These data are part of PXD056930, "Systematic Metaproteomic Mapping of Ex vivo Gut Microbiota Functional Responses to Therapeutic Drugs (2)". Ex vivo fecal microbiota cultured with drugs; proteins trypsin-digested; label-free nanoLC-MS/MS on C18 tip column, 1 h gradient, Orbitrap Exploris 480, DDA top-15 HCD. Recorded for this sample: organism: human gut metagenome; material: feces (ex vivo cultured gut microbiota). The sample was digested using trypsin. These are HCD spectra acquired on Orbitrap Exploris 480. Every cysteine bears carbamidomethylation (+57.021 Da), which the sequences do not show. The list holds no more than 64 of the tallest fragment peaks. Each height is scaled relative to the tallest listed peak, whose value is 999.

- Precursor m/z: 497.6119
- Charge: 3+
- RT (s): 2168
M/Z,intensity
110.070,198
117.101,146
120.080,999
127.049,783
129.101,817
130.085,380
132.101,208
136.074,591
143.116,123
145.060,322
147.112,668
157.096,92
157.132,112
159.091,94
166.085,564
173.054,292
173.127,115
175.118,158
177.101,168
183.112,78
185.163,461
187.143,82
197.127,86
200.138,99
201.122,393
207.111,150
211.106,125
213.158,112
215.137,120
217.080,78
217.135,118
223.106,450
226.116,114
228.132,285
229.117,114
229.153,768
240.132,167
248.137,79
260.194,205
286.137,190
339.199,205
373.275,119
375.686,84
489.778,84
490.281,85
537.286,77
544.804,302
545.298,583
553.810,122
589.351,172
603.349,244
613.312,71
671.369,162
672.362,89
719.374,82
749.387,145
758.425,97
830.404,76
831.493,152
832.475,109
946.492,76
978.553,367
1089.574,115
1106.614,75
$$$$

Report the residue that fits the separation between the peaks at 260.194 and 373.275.
gap=113.081; residue=leucine or isoleucine (L/I); residue mass=113.084

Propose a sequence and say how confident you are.
1. GDLVQFNKTDLLK (99%)

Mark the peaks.
  147.11 y1+
  260.19 y2+
  373.28 y3+
  187.14 y3++
  589.35 y5+
  831.49 y7+
  978.55 y8+
  489.78 y8++
  1106.61 y9+
  553.81 y9++
  603.35 y10++
  173.05 b2+
  286.14 b3+
  129.10 y1-H2O+
  130.09 y1-NH3+
  1089.57 y9-NH3+
  544.80 y9-H2O++
  545.30 y9-NH3++
  145.06 a2+
  120.08 Imm-F
  490.28 y8++ isotope

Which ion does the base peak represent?
The annotation at m/z 120.080 is Imm-F, which stands for the immonium ion of phenylalanine.